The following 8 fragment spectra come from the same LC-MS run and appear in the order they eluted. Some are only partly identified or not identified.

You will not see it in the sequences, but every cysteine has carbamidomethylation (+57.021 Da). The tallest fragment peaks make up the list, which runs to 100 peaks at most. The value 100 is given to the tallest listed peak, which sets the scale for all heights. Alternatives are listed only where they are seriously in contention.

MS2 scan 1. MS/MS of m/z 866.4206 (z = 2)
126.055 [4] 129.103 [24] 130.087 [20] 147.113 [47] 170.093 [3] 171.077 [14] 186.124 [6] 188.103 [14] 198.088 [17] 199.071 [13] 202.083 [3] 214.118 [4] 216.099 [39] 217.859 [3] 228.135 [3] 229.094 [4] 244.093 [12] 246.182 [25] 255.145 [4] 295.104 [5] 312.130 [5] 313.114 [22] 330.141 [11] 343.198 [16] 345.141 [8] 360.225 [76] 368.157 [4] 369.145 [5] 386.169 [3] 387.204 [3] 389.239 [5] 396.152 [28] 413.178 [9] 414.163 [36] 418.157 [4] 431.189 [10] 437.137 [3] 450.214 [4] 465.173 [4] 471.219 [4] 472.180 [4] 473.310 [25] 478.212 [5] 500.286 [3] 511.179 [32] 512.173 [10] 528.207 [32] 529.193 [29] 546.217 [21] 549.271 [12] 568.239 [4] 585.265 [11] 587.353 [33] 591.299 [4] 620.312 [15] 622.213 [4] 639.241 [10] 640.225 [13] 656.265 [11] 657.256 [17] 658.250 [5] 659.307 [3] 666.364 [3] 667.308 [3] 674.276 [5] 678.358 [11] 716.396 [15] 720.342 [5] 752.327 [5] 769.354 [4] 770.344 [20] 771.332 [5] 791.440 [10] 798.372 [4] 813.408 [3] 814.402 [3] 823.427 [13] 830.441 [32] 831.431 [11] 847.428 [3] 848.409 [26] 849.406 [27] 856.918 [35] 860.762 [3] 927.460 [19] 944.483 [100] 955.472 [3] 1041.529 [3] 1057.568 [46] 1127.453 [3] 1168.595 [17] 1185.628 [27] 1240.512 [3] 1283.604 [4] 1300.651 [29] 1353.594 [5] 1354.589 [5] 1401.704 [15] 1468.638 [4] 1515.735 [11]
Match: QSNTDQINNENINVK with an M+1 precursor (prob. 90%)
Mods: none | Monoisotopic mass: 1729.8231 Da | Residues whose order the peaks leave open: Q1-S2
Ion assignments:
129.103	y1-H2O
130.087	y1-NH3
147.113	y1
186.124	internal NV-CO
188.103	a2
198.088	b2-H2O
199.071	b2-NH3
202.083	internal SN
214.118	internal NV
216.099	b2
228.135	internal IN
229.094	internal NN
244.093	internal DQ
246.182	y2
312.130	b3-H2O
313.114	b3-NH3
330.141	b3
343.198	y3-NH3
345.141	internal TDQ
360.225	y3
413.178	b4-H2O
414.163	b4-NH3
418.157	internal SNTD
431.189	b4
471.219	internal DQIN
472.180	internal NNEN
473.310	y4
528.207	b5-H2O
529.193	b5-NH3
546.217	b5
587.353	y5
656.265	b6-H2O
657.256	b6-NH3
674.276	b6
716.396	y6
769.354	b7-H2O
813.408	y7-NH3
830.441	y7
856.918	precursor-H2O++
927.460	y8-NH3
944.483	y8
1057.568	y9
1127.453	b10-NH3
1168.595	y10-NH3
1185.628	y10
1240.512	b11-H2O
1300.651	y11
1354.589	b12-NH3
1401.704	y12
1468.638	b13-NH3
1515.735	y13

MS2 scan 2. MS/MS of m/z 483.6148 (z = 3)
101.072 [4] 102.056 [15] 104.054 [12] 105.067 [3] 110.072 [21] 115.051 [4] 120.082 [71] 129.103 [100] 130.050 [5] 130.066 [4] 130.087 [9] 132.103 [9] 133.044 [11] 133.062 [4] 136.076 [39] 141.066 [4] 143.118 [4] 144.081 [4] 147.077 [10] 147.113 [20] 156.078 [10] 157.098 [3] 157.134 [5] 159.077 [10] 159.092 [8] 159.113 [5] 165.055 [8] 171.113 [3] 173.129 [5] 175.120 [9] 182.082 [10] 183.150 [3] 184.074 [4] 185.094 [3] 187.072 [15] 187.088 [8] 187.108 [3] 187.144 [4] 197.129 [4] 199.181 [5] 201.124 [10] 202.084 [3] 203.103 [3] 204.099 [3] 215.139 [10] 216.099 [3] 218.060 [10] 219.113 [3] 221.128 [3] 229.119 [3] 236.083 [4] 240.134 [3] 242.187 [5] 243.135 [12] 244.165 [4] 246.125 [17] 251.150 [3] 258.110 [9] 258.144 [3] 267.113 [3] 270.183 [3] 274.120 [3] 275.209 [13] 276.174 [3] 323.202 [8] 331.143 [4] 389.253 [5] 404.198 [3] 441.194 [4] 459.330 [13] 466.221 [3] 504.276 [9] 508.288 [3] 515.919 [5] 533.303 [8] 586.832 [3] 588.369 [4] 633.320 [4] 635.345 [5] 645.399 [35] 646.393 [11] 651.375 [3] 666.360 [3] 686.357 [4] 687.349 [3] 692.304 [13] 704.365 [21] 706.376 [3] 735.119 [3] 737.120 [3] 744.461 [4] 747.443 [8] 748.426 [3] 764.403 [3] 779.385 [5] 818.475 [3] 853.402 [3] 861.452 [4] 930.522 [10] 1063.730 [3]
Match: FKLEGEVGEALKK with an M+1 precursor (prob. 99%)
Mods: none | Monoisotopic mass: 1446.8082 Da | Residues whose order the peaks leave open: F1-K2, G5-E6, A10-L11
Ion assignments:
102.056	imm(E)
120.082	imm(F)
129.103	y1-H2O
130.087	y1-NH3
147.113	y1
258.110	internal GEA
275.209	y2
276.174	b2
323.202	y6++
389.253	b3
459.330	y4
586.832	y11++
588.369	y5
645.399	y6
686.357	b6-H2O
704.365	b6
744.461	y7
930.522	y9

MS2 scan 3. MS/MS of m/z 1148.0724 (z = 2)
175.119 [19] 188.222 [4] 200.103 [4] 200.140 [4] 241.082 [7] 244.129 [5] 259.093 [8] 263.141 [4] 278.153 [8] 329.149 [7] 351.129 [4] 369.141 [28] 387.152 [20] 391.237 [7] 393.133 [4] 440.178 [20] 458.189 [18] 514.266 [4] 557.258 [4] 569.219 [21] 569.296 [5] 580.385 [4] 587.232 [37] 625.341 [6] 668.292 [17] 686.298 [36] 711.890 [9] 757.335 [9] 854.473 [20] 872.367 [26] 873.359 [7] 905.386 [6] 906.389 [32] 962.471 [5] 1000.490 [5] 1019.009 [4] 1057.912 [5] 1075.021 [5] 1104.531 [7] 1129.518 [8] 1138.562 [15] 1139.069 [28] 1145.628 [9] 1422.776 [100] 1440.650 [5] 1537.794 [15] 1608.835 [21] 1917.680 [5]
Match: EEQAEVADPKDLDKTSFLMK with an M+1 precursor (prob. 99%)
Mods: none | Monoisotopic mass: 2293.1148 Da | Residues whose order the peaks leave open: P9-D13, K14-T15, S16-F17, M19-K20
Ion assignments:
200.103	internal QA
241.082	b2-H2O
244.129	internal KD
259.093	b2
278.153	y2
329.149	internal EQA
369.141	b3-H2O
387.152	b3
391.237	y3
440.178	b4-H2O
458.189	b4
569.219	b5-H2O
569.296	internal PKDLD
587.232	b5
625.341	y5
668.292	b6-H2O
686.298	b6
711.890	y12++
757.335	b7
854.473	y7
872.367	b8
1000.490	b18-NH3++
1138.562	precursor-H2O++
1139.069	precursor-NH3++
1422.776	y12
1440.650	b13
1537.794	y13
1608.835	y14

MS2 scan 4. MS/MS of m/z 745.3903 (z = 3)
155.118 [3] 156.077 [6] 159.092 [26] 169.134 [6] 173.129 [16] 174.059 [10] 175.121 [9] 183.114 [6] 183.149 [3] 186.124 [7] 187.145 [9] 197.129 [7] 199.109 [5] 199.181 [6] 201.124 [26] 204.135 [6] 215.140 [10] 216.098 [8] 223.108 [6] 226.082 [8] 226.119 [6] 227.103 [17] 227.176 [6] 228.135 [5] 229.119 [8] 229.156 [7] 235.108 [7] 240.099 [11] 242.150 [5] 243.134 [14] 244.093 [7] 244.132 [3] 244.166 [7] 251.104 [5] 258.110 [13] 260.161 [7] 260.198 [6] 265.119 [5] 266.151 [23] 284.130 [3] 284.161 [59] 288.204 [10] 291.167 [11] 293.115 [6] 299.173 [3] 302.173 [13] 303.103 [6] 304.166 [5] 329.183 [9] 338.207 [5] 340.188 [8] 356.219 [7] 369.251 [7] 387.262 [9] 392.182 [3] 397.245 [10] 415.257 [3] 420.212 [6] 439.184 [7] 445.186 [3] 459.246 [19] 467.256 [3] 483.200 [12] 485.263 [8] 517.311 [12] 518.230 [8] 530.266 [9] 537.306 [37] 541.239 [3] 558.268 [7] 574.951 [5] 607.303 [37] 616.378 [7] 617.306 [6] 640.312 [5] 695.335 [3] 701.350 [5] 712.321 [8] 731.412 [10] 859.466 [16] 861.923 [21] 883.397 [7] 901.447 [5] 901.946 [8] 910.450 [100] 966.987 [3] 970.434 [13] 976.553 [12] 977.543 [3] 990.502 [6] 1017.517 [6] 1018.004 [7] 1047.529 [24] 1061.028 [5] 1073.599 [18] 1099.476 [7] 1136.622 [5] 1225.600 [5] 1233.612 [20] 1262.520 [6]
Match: LSTLPPEDRPFGIVYEESGK (prob. 99%)
Mods: none | Monoisotopic mass: 2233.1267 Da | Error: +10.0 ppm | Residues whose order the peaks leave open: P6-R9, P10-V14, Y15-E16, G19-K20
Ion assignments:
173.129	a2
183.114	b2-H2O
186.124	y2-H2O
201.124	b2
204.135	y2
284.161	b3-H2O
291.167	y3
302.173	b3
387.262	a4
392.182	internal VYE
397.245	b4-H2O
415.257	b4
420.212	y4
439.184	internal PPED
712.321	y6
861.923	y15++
901.447	y16-H2O++
901.946	y16-NH3++
910.450	y16++
966.987	y17++
1017.517	y18++
1061.028	y19++
1225.600	y11

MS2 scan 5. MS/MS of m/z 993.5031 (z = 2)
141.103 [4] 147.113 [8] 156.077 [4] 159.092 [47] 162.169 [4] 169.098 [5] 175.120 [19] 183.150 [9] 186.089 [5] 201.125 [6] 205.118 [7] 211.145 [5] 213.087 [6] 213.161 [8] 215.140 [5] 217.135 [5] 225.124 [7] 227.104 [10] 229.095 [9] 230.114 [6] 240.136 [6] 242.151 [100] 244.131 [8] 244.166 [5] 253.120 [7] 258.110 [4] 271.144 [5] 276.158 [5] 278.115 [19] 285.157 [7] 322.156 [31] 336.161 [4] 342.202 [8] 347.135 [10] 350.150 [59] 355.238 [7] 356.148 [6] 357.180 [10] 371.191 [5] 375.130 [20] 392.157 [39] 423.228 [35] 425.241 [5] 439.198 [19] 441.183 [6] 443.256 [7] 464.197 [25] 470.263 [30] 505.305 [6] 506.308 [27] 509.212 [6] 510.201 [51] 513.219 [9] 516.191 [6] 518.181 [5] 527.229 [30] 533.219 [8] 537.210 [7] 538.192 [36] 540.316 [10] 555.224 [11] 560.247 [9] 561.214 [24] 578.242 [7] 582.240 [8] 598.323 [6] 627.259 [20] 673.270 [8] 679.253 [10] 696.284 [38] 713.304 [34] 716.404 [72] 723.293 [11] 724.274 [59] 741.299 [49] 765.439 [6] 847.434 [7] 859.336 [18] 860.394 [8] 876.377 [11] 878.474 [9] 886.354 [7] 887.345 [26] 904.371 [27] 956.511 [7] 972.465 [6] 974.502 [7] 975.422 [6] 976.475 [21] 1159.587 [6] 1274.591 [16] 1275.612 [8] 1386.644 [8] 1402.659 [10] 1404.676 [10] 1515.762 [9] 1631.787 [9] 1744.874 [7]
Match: IQIDIQ[Deamidated]DTNNNPPVFEK (prob. 45%) or IQIDIQDTNNNPPVFEK with an M+1 precursor (prob. 25%) or IQIDIQDTNNN[Deamidated]PPVFEK (prob. 10%) or IQIDIQDTNN[Deamidated]NPPVFEK (prob. 5%)
Ion assignments, taking the likeliest candidate:
147.113	y1
225.124	b2-NH3
242.151	b2
276.158	y2
355.238	b3
357.180	internal QID
423.228	y3
470.263	b4
716.404	y6
1159.587	y10
1274.591	y11
1386.644	y12-NH3
1631.787	y14
1744.874	y15

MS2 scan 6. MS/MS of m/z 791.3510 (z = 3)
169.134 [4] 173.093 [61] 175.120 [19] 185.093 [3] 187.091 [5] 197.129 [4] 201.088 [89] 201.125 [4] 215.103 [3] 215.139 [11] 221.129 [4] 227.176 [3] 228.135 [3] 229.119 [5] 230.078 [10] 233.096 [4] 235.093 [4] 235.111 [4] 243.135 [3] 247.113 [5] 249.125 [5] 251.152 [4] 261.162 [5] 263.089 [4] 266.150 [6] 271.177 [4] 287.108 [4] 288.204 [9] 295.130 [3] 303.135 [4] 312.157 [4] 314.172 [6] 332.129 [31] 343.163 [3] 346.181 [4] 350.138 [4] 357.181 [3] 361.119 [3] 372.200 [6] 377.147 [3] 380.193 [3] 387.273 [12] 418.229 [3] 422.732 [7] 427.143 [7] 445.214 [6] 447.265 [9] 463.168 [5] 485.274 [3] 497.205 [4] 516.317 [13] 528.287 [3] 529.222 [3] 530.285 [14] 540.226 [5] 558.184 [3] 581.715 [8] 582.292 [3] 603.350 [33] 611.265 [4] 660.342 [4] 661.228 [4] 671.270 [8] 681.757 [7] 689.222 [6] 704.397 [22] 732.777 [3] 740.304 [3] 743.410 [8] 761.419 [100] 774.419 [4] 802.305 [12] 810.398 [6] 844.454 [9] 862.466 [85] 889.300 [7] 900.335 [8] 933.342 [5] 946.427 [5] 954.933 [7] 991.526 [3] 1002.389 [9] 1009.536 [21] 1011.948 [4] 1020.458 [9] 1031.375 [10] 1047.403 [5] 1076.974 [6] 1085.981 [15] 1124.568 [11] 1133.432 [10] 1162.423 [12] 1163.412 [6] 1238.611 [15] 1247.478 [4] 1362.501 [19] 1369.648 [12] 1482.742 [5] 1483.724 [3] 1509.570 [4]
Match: AEMMCEHLMNDFTGTSEVLR with an M+1 precursor (prob. 99%)
Mods: only the fixed ones | Monoisotopic mass: 2370.0113 Da | Residues whose order the peaks leave open: A1-E2, C5-E6
Ion assignments:
173.093	a2
175.120	y1
201.088	b2
201.125	internal EV-CO
221.129	internal FT-CO
229.119	internal EV
230.078	internal ND
235.093	internal MM-CO
249.125	internal FT
251.152	internal HL
263.089	internal MM
271.177	y2-NH3
288.204	y2
332.129	b3
361.119	internal MND
377.147	internal NDF
380.193	internal EHL
387.273	y3
422.732	y8-H2O++
427.143	internal CEH
463.168	b4
516.317	y4
540.226	internal CEHL
558.184	internal MCEH
603.350	y5
681.757	b11++
704.397	y6
743.410	y7-H2O
761.419	y7
810.398	y14++
844.454	y8-H2O
862.466	y8
889.300	b7
946.427	y16-NH3++
954.933	y16++
991.526	y9-H2O
1002.389	b8
1009.536	y9
1011.948	y17-NH3++
1020.458	y17++
1076.974	y18-H2O++
1085.981	y18++
1124.568	y10
1133.432	b9
1238.611	y11
1247.478	b10
1362.501	b11
1369.648	y12
1482.742	y13
1509.570	b12

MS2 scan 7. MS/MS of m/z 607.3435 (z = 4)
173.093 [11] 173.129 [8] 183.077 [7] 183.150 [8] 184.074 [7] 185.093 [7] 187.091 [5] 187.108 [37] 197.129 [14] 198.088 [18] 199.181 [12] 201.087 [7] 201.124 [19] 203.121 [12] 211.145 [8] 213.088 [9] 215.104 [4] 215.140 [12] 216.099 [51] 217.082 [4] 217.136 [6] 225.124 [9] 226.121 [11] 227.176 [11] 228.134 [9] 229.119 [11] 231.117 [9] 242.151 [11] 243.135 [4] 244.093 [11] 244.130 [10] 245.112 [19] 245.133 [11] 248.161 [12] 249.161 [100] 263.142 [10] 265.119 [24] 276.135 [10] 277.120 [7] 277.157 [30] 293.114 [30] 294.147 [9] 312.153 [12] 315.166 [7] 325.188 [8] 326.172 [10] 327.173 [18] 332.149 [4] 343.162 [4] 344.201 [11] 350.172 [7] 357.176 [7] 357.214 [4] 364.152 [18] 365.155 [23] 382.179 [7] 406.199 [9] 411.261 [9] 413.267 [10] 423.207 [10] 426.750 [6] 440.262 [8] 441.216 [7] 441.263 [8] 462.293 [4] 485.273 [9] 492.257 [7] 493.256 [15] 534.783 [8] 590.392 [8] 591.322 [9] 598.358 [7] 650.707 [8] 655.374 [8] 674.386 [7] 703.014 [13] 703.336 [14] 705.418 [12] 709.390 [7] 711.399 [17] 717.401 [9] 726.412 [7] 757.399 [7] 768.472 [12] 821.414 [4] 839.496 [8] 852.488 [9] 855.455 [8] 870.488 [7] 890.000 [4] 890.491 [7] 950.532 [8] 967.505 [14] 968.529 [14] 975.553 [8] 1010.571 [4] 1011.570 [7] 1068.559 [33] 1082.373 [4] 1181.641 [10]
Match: IYEAGIDKIQILTDFDKTLTK with an M+1 precursor (prob. 98%)
Mods: none | Monoisotopic mass: 2424.3152 Da | Residues whose order the peaks leave open: I1-Y2, A4-I6, D7-I11, T18-L19, T20-K21
Ion assignments:
242.151	internal AGI
248.161	y2
249.161	a2
277.157	b2
344.201	y6-H2O++
357.176	internal AGID
357.214	internal IDK
364.152	internal YEA
406.199	b3
426.750	y7++
462.293	y4
485.273	internal DKIQ
534.783	y9++
590.392	y5
591.322	y10++
705.418	y6
852.488	y7
890.000	y15++
967.505	y8
1010.571	y18++
1068.559	y9
1181.641	y10

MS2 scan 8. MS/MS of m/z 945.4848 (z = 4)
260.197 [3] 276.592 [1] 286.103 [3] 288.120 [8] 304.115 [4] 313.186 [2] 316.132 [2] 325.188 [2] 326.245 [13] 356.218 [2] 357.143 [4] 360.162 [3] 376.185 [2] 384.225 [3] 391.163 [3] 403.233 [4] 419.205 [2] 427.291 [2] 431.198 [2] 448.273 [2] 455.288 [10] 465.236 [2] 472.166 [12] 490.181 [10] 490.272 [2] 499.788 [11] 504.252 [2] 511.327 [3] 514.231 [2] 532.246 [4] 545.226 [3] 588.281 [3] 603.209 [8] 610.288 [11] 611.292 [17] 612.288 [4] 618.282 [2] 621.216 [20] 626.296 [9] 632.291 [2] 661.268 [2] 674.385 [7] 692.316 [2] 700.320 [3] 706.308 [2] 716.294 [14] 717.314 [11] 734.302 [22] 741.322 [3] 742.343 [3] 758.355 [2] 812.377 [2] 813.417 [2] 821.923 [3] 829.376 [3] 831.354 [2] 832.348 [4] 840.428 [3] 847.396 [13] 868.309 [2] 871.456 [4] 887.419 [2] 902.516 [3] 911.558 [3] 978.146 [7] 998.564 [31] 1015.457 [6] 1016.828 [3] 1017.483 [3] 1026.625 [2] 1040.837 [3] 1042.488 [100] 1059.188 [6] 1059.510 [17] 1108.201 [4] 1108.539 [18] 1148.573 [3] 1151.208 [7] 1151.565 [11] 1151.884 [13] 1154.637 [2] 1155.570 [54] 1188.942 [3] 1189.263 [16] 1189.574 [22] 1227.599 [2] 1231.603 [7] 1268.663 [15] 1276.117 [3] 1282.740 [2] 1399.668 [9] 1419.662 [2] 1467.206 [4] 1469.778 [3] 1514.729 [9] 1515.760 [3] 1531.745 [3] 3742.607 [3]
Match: VLLEFGADPTGKSPDDETYVECAKENPEIQALIK with an M+2 precursor (prob. 90%)
Mods: only the fixed ones | Monoisotopic mass: 3775.8502 Da | Residues whose order the peaks leave open: V1-L3, G6-D8, P9-S13, P14-Y19, E21-A23, E25-N26, P27-L32, I33-K34
Ion assignments:
260.197	y2
326.245	b3
427.291	y4-NH3
455.288	b4
813.417	y14-NH3++
821.923	y14++
871.456	y15++
911.558	y8
978.146	y26+++
1059.188	y29+++
1059.510	b20-NH3++
1108.201	y30+++
1108.539	y30+++ M+1
1151.208	y31+++
1154.637	y10
1231.603	y21++
1282.740	y11

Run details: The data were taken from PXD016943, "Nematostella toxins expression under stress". Species sampled: Nematostella vectensis. Sample conditions: material: whole polyps (3 females pooled); strain: North Carolina population; treatment: control (20 °C, normal conditions). Proteolytic enzyme: trypsin. The instrument in this experiment was Q Exactive; ions were fragmented by HCD.